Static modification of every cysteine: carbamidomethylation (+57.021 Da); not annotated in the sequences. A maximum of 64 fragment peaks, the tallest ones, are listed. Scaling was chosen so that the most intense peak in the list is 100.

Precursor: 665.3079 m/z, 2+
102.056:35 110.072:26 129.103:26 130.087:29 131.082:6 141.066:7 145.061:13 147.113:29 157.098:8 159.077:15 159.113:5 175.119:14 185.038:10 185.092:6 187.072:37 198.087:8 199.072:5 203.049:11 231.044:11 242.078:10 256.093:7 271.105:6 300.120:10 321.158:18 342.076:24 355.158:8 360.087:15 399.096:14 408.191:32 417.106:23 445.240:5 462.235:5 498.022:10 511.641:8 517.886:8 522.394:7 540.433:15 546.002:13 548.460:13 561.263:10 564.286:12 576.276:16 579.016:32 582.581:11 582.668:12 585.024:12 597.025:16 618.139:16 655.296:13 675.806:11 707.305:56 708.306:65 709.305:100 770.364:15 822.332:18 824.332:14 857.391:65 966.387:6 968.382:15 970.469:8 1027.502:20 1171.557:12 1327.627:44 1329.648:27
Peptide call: ASGSGISGHNWEK, probability 90%
Molecular formula: C56H84N18O20
Bonds covered: 8 of 12
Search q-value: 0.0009
Protein match: Uncharacterized protein (Tb07.13M20.330, Q57YB4)
Location: 364-376
Organism: Trypanosoma brucei
Measured neutral mass: 1328.601 Da
Stretches of unproven order: A1-S2, G3-S4, G8-H9, W11-E12
Fragment matches: 102.056: E immonium, 110.072: H immonium, 129.103: y1-H2O, 130.087: y1-NH3, 131.082: a2, 141.066: b2-H2O, 147.113: y1, 159.077: b2, 198.087: b3-H2O, 462.235: y3, 576.276: y4, 770.364: y6, 857.391: y7, 970.469: y8, 1027.502: y9, 1171.557: y11

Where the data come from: Origin (species): Trypanosoma brucei. Experimental condition: material: cells; time: bloodstream form. Proteins were subjected to digestion with trypsin. Measurements were performed with Q Exactive as the instrument. Processing: isotope clusters collapsed and converted to charge 1; other peaks left as measured.